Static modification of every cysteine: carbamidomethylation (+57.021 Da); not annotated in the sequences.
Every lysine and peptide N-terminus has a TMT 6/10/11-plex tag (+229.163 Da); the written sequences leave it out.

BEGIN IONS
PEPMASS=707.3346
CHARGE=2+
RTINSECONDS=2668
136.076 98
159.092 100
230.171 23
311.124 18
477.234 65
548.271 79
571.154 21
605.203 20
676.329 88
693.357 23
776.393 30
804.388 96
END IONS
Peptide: SCAQQWIYE, probability 99%
Matched intensity: 90%
From protein: Nucleoside diphosphate kinase (nme2b.1, A0AB13A7B3)
Location: 156-164
Taxon: Danio rerio
Stretches of unproven order: S1-C2, W6-I7, Y8-E9
Labelled peaks:
m/z 136.08: imm(Y)
m/z 159.09: imm(W)
m/z 230.17: tag ion
m/z 311.12: y2
m/z 477.23: b2
m/z 548.27: b3
m/z 676.33: b4
m/z 776.39: a5
m/z 804.39: b5

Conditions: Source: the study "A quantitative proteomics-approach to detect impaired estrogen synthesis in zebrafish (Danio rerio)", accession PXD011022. Source organism: Danio rerio. Recorded for this sample: material: testis; time: 21 days exposure. The proteins were cleaved with trypsin. Spectra were acquired on Q Exactive.